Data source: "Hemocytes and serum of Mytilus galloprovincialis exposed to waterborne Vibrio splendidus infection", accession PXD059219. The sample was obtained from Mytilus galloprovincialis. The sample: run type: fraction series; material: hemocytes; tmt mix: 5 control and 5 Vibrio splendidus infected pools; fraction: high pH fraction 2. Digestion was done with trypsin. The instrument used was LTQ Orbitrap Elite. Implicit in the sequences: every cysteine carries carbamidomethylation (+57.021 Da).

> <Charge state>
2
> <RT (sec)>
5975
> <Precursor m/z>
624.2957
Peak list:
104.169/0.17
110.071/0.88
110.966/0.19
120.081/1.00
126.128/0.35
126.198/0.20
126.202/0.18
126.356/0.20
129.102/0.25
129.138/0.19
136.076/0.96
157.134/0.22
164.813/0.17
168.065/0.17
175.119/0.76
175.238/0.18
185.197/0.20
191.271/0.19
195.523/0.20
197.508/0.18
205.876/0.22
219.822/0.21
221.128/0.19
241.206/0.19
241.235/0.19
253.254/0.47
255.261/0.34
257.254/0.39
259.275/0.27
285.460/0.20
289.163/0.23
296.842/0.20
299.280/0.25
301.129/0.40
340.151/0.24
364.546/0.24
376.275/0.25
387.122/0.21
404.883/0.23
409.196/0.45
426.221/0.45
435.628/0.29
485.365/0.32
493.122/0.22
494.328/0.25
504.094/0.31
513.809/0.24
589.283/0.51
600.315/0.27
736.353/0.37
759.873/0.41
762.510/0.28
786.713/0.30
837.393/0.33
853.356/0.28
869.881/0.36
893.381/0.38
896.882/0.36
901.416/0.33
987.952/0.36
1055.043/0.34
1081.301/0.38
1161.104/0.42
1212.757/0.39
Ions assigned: immonium F (120.081), immonium Y (136.076), immonium H (110.071), y1 (175.119), y4 (589.283), y3 (426.221), y3-NH3 (409.196), y5 (736.353), y6 (837.393), b3 (340.151), y2 (289.163)
Top candidate: [-17.0265]-QDLATFYHNR
Confidence in the match: 99%
Chemical formula: C56H78N16O17 | Monoisotopic mass: 1246.5731 Da | Bonds covered: 7 of 9 | Precursor neutral mass: 1246.577 Da | Residues the ladder does not order: Q1-L3